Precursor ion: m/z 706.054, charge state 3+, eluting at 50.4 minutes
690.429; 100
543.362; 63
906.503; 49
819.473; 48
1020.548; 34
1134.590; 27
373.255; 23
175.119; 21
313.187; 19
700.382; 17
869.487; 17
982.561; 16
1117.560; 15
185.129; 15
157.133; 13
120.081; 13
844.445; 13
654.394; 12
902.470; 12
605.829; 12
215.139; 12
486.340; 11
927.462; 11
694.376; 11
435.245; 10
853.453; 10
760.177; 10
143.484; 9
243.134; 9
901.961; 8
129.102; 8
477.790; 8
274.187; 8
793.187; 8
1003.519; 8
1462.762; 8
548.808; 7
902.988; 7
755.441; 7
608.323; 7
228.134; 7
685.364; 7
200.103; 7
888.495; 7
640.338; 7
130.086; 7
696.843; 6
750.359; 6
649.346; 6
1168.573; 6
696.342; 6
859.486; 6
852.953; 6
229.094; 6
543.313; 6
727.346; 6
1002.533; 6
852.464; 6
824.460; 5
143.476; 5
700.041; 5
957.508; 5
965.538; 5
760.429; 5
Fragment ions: 175.119 -> y1; 274.187 -> y2; 373.255 -> y3; 486.340 -> y4; 543.362 -> y5; 690.429 -> y6; 819.473 -> y7; 906.503 -> y8; 1020.548 -> y9; 1134.590 -> y10; 1462.762 -> y13; 852.953 -> y14 2+; 185.129 -> b2; 313.187 -> b3; 435.245 -> b7 2+; 982.561 -> b8; 548.808 -> b9 2+; 605.829 -> b10 2+; 649.346 -> b11 2+; 888.495 -> y8-H2O; 1002.533 -> y9-H2O; 1003.519 -> y9-NH3; 1117.560 -> y10-NH3; 844.445 -> y14-NH3 2+; 957.508 -> y16-H2O 2+; 965.538 -> b8-NH3; 640.338 -> b11-H2O 2+; 157.133 -> a2; 700.041 -> precursor-H2O 3+; 700.382 -> precursor-NH3 3+; 200.103 -> int AQ; 228.134 -> int QV; 229.094 -> int NN; 120.081 -> imm. F; 853.453 -> y14 2+ M+1
Sequence: LAQVK(glut)TNINNSEFGIVVR (confidence 0.80); none of these (confidence 0.20)

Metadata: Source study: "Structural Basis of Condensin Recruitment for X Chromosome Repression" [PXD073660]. The sample analysed here came from Caenorhabditis elegans. Sample conditions: treatment: BS3 cross-linking; dose: 0.5 mM BS3; extract: in-gel trypsin digest of cross-linked bands. Digestion enzyme: trypsin. The experiment used Orbitrap Ascend as its mass spectrometer.